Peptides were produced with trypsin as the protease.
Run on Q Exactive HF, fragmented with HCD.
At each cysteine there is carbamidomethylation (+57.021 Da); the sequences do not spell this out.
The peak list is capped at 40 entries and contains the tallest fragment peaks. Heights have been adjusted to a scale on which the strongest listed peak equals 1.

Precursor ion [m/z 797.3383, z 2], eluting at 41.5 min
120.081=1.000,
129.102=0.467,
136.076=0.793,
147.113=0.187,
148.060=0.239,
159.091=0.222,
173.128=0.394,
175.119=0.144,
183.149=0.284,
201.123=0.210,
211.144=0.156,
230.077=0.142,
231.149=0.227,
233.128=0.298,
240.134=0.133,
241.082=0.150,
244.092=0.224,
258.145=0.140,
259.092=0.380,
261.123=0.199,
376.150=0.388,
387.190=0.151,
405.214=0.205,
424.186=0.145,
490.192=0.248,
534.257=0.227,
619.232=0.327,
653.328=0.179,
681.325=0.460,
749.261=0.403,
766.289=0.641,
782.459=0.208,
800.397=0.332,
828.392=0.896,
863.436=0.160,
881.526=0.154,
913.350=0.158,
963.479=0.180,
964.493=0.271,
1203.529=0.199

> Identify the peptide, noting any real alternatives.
{"KEEFFFPYDNEE": 0.99}

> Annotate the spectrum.
120.08 F immonium, 136.08 Y immonium, 148.06 y1, 230.08 int(DN), 233.13 int(PY-28), 240.13 b2-18, 244.09 int(NE), 258.15 b2, 259.09 y2-18, 261.12 int(PY), 376.15 int(PYD), 387.19 b3, 424.19 int(EFF), 490.19 int(PYDN), 534.26 b4, 619.23 int(PYDNE), 653.33 a5, 681.33 b5, 749.26 y6-17, 766.29 y6, 800.40 a6, 828.39 b6, 913.35 y7, 1203.53 b9

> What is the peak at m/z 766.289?
Ion: y6. m/z: 766.289. Corresponds to the last 6 residues (PYDNEE), charge 1+.